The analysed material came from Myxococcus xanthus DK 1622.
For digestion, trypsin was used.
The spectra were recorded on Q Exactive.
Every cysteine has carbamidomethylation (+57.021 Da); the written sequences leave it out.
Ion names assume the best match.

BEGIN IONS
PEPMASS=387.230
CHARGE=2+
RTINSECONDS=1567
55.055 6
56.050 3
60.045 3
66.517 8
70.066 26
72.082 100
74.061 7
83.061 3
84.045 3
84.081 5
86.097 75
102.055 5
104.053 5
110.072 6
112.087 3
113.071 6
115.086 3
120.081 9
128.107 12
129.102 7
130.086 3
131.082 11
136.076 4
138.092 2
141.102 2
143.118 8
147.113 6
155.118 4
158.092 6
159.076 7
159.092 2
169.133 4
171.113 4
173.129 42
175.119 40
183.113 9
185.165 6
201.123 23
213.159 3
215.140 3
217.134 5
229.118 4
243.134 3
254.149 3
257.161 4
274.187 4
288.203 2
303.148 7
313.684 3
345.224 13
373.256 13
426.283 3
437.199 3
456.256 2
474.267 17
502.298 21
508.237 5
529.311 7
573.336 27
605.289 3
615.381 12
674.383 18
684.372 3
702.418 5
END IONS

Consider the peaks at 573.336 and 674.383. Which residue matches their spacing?
The two peaks differ by 101.047; this matches threonine (T), residue mass 101.048.

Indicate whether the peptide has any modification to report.
No, none to report.

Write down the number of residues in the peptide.
7 residues.

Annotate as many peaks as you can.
[(175.119, "y1"), (288.203, "y2"), (345.224, "y3"), (474.267, "y4"), (573.336, "y5"), (674.383, "y6"), (201.123, "b2"), (158.092, "y1-NH3"), (456.256, "y4-H2O"), (183.113, "b2-H2O"), (173.129, "a2"), (143.118, "int. GL-CO"), (171.113, "int. GL"), (229.118, "int. VE"), (72.082, "imm(V)"), (74.061, "imm(T)"), (84.045, "imm(E-H2O)"), (86.097, "imm(L/I)"), (102.055, "imm(E)"), (112.087, "imm(R-NH3)")]

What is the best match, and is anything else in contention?
VTVEGLR
Confidence in the match: near certain, 99%

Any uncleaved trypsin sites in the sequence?
None.

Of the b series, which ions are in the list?
b2.

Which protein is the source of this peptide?
Large ribosomal subunit protein uL24 (rplX, Q1D764), residues 40 to 46.